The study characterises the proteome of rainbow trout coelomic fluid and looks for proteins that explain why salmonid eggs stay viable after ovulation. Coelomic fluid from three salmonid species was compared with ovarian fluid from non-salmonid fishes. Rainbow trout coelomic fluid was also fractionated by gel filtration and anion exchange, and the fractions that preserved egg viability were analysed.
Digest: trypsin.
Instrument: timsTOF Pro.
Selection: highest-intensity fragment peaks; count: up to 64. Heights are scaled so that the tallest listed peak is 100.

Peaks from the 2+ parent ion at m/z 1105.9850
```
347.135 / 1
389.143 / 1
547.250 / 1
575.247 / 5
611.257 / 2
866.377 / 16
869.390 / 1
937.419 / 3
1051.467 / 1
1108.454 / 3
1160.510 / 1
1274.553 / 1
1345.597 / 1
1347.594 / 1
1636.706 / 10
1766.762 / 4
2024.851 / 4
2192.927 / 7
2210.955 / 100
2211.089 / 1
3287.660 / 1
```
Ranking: {"SVC(cam)VEPSQC(cam)INAPGTFEC(cam)R": 0.90}
Calculated mass: 2209.9555 Da
Error: -0.0 ppm
Intensity explained: 89%
Bond coverage: 7 of 18
Neutral mass: 2209.955 Da
Residues whose order the peaks leave open: S1-V2, V4-E5, P6-I10, P13-T15, F16-R19
Peak annotations: 611.257 [y4], 866.377 [y7], 937.419 [y8], 1051.467 [y9], 1636.706 [y14], 2024.851 [y17], 347.135 [b3], 575.247 [b5], 1160.510 [b10], 1274.553 [b11], 1345.597 [b12], 869.390 [b8-H2O], 547.250 [a5], 2210.955 [precursor]